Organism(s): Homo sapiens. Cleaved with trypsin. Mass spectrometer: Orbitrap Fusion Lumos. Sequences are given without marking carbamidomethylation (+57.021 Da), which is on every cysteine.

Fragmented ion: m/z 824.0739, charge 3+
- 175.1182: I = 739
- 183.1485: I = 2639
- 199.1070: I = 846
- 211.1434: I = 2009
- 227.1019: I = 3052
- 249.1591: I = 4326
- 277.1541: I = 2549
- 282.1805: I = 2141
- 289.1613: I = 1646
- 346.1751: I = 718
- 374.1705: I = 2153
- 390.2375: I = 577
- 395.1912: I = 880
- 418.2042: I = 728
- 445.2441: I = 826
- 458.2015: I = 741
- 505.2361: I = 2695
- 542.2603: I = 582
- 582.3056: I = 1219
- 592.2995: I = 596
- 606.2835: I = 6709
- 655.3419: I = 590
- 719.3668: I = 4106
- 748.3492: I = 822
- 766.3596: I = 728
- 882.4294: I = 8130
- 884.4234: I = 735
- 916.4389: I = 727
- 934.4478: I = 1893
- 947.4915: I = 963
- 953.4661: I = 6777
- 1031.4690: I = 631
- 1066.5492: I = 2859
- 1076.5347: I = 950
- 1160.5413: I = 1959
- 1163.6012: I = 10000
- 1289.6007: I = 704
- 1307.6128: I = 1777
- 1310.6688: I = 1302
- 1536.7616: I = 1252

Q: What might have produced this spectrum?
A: YILSDSSPAPEFPLAYLTSENR
Probability: 99%

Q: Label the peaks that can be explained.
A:
175.1182,y1
183.1485,internal-PL-CO
199.1070,internal-PE-CO
211.1434,internal-PL
227.1019,internal-PE
249.1591,a2
277.1541,b2
282.1805,internal-PLA
289.1613,y2
374.1705,internal-PEF
390.2375,b3
395.1912,internal-PAPE
418.2042,y3
445.2441,internal-PLAY
505.2361,y4
542.2603,internal-PAPEF
582.3056,y10++
592.2995,b5
606.2835,y5
655.3419,internal-PEFPLA
719.3668,y6
748.3492,b7-H2O
766.3596,b7
882.4294,y7
916.4389,b9-H2O
934.4478,b9
953.4661,y8
1066.5492,y9
1160.5413,b11
1163.6012,y10
1289.6007,b12-H2O
1307.6128,b12
1310.6688,y11
1536.7616,y13